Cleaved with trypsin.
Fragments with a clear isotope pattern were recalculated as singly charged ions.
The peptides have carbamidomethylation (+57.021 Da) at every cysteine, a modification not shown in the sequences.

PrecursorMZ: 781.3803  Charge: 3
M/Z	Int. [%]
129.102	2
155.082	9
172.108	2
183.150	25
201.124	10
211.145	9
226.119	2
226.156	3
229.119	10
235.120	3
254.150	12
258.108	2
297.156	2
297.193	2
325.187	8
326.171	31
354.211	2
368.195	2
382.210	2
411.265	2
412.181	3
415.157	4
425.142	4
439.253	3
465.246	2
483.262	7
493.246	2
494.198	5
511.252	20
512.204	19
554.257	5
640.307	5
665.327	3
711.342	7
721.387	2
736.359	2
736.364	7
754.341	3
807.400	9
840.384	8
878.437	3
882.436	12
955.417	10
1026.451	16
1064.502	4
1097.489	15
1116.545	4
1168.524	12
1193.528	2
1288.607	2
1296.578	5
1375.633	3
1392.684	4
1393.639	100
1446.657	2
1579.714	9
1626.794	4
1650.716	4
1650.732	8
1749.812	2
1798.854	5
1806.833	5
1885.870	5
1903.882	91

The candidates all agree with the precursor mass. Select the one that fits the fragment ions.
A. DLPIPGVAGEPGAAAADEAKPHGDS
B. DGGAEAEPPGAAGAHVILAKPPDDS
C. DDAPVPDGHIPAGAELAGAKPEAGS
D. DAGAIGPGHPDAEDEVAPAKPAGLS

A.

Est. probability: 99%
Annotated peaks: y15 = 1393.639 | y21 = 1903.882 | b3 = 326.171 | int LP-CO = 183.150 | int PGVAGE = 511.252 | y5 = 512.204 | y10 = 1026.451 | y11 = 1097.489 | int PGV = 254.150 | y12 = 1168.524 | y9 = 955.417 | b2 = 229.119 | a2 = 201.124 | int LP = 211.145 | int PG = 155.082 | y17 = 1579.714 | y18 = 1650.732 | int PGVA = 325.187 | y8 = 840.384 | y7 = 711.342 | y5-H2O = 494.198 | y6 = 640.307 | y20 = 1806.833 | y21-H2O = 1885.870 | y14 = 1296.578 | y4 = 415.157 | int KP = 226.156 | y8-NH3++ = 412.181 | int PH = 235.120 | y15-H2O = 1375.633 | b4 = 439.253 | int PGA = 226.119 | y19 = 1749.812 | int AKP = 297.193 | int PGAA = 297.156 | int PGVAG = 382.210 | int PGAAA = 368.195 | int AGE = 258.108